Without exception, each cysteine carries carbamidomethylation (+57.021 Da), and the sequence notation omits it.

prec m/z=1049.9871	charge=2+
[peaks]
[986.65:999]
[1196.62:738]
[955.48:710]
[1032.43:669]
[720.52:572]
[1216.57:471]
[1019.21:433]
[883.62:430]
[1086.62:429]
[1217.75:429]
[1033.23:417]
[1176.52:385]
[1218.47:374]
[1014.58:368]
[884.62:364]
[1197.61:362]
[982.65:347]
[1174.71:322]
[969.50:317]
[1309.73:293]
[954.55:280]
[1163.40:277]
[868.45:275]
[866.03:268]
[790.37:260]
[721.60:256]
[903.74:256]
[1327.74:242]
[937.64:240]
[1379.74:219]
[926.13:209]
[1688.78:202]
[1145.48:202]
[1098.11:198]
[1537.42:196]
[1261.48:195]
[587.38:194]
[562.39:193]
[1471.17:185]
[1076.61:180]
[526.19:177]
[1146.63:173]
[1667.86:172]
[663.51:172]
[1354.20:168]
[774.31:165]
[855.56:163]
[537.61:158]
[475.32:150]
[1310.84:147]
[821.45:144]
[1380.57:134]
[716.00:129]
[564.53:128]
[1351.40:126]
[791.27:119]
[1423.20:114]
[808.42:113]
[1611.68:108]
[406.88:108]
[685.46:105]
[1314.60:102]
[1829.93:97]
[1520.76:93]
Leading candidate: (ac)-TSDSGNWIEIAYGTSSGGVR
Assignment confidence: 0.35
Not ruled out: something unlisted, 0.65
Observed mass: 2097.960 Da
Assigned peaks: 475.32 y5 | 562.39 y6 | 663.51 y7 | 720.52 y8 | 883.62 y9 | 954.55 y10 | 1196.62 y12 | 1309.73 y13 | 790.37 b7 | 1032.43 b9 | 1145.48 b10 | 1216.57 b11 | 1379.74 b12 | 868.45 y17-H2O++ | 926.13 y18-H2O++ | 587.38 b6-NH3 | 1520.76 b14-NH3 | 721.60 y8 iso1 | 791.27 b7 iso1 | 1033.23 b9 iso1 | 1146.63 b10 iso1 | 1197.61 y12 iso1 | 1217.75 b11 iso1 | 1310.84 y13 iso1 | 1380.57 b12 iso1

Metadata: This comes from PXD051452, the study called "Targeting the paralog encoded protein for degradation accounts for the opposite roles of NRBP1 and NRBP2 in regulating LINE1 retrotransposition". Sampled organism(s): Homo sapiens. The sample: strain: MCF-7; material: cells; extract: immunoprecipitate, in-gel trypsin digest. Proteolytic enzyme: trypsin. Low-resolution MS/MS; allow 0.5 m/z on fragment masses.